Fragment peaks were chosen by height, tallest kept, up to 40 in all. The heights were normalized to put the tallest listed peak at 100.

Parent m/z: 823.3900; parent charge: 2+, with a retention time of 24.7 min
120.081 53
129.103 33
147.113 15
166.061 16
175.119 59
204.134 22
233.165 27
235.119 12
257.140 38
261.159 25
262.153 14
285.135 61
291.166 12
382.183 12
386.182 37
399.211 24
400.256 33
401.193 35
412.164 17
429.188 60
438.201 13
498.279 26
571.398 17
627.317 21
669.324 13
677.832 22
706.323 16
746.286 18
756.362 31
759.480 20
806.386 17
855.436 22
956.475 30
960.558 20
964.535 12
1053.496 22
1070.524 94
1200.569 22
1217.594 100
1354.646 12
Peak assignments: y1 175.119 | y2 262.153 | y3 399.211 | y4 498.279 | y5 627.317 | y6 756.362 | y7 855.436 | y8 956.475 | y9 1070.524 | y10 1217.594 | y11 1354.646 | y11^2 677.832 | b3 429.188 | y3-NH3 382.183 | y9-NH3 1053.496 | y10-NH3 1200.569 | y11-NH3^2 669.324 | a3 401.193 | FH-CO internal 257.140 | FH internal 285.135 | imm. F 120.081
Proposed peptide: [+43.0058]-TFHFNTVEEVHSR
ID confidence: 99%
PTMs: carbamylation on the N-terminus | Error: +0.6 ppm | Backbone bonds with an ion: 11 of 12 | Protein: Leukocyte elastase inhibitor (SERPINB1, P30740) | Protein positions: 57-69 | Precursor neutral mass: 1644.765 Da

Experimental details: The specimen is from Homo sapiens. The sample: material: lung tissue; clinical group: adjacent non-tumor lung; method: label-free LC-MS/MS, Q Exactive, basic reversed-phase fractionation; fraction: bRPLC fraction 12. The digesting enzyme was trypsin. Peptide fragmentation: HCD.